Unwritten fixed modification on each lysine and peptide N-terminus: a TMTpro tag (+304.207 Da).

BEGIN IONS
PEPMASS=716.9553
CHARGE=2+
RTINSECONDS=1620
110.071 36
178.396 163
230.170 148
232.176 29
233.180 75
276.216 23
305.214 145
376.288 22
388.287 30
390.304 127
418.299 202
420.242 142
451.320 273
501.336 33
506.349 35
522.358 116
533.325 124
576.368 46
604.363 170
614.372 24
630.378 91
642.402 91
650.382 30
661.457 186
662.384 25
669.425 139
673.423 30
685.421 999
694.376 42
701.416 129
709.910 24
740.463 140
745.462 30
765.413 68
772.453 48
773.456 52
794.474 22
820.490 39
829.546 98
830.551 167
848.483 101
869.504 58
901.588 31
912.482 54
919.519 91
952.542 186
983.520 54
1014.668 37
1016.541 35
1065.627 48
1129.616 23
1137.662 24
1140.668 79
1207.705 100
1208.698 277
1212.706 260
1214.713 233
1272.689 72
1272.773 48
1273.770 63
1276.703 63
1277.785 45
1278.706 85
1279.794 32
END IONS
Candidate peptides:
* DLAPAPLK (0.99)
Elemental formula: C54[13C]14H115N11[15N]4O17 | Theoretical neutral mass: 1431.8946 Da | Explained intensity: 22% | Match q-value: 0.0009 | Protein's organism: Saccharomyces cerevisiae | Order not shown by the fragments: none
Labelled peaks: 451.320 [y1+] | 661.457 [y3+] | 604.363 [b3+] | 305.214 [intact tag] | 420.242 [b1+] | 701.416 [b4+] | 533.325 [b2+] | 829.546 [y5+] | 869.504 [b6+] | 772.453 [b5+] | 576.368 [a3+] | 673.423 [a4+]

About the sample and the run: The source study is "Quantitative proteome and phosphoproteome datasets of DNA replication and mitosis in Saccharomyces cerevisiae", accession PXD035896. The sample was prepared from Saccharomyces cerevisiae. The study profiles proteome and phosphoproteome changes during S-phase progression and mitotic arrest in budding yeast. Triplicate cultures were synchronized in G1 with alpha factor and released into fresh medium (harvested at 30 and 40 min, early and late S-phase) or into nocodazole (harvested at 90 min, mitotic arrest). Samples were multiplexed with TMT isobaric tags. Recorded for this sample: strain: W303; material: cells; genotype: wild type; medium: YEPD (yeast extract, peptone, glucose); method: TMT isobaric labelling. The protease here was trypsin. Tandem mass spectra were obtained by HCD.